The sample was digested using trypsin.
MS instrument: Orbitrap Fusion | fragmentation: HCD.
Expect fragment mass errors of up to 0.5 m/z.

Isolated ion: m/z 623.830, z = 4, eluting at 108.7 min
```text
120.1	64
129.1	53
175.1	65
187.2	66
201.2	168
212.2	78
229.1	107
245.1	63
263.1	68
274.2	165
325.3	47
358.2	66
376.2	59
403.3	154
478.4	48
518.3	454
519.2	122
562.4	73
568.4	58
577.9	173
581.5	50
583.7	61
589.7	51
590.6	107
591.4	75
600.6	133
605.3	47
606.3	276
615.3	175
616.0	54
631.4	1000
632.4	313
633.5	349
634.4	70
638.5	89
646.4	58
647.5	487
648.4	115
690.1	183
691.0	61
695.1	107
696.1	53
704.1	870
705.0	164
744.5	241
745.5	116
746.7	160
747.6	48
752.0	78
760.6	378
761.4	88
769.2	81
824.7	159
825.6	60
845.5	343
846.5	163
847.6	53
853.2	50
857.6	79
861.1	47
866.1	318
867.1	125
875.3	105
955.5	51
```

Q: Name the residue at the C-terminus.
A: Arginine [R].

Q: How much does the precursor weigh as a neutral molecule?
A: Applying (m/z − 1.00728) × 4 yields 2491.291 Da.

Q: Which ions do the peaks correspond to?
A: 175.1 (y1); 274.2 (y2); 403.3 (y3); 518.3 (y4); 631.4 (y5); 744.5 (y6); 845.5 (y7); 600.6 (y10^2); 229.1 (b2); 358.2 (b3); 615.3 (b5); 562.4 (b9^2); 590.6 (b10^2); 647.5 (b11^2); 704.1 (b12^2); 760.6 (b13^2); 824.7 (b14^2); 955.5 (y8-H2O); 638.5 (b11-H2O^2); 866.1 (b15-H2O^2); 201.2 (a2); 875.3 (b15^2 or y15^2); 519.2 (y4 iso1); 632.4 (y5 iso1); 745.5 (y6 iso1); 846.5 (y7 iso1)

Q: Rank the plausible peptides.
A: DLEKEQQHDGLLLQTILDEVR
Confidence: 99%
Alternatives: none